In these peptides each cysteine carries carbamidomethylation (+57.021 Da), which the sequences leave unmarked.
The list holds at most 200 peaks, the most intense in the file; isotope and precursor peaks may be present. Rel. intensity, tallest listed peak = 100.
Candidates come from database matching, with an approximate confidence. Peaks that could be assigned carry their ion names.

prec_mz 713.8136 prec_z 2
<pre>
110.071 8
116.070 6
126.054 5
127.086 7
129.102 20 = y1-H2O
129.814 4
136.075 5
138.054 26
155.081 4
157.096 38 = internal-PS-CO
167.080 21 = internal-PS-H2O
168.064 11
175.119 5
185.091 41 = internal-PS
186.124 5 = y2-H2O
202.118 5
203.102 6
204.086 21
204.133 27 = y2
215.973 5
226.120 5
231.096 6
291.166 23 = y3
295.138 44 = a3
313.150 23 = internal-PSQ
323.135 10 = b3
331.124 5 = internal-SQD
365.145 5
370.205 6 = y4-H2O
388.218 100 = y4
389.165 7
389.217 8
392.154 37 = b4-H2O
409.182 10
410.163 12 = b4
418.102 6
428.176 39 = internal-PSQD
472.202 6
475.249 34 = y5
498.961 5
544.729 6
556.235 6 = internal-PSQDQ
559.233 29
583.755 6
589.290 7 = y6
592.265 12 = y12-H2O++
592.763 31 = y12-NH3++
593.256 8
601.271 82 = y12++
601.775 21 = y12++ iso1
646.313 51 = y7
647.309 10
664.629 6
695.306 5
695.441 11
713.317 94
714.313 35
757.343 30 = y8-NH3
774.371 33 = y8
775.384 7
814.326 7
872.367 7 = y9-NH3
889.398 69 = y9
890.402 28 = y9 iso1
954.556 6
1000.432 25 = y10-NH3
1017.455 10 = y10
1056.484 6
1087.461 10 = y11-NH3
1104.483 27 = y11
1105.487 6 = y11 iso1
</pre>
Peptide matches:
  [Gln->pyro-Glu]-QNPSQDQGNSPSGK 99%
Chemical formula: C56H87N19O25
Calculated monoisotopic mass: 1425.6120 Da
Mass error: +0.4 ppm
Explained intensity: 70%
Bond coverage: 11 of 13
Observed mass: 1425.613 Da

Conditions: The sample under study is from Homo sapiens. MS/MS fragmentation: HCD.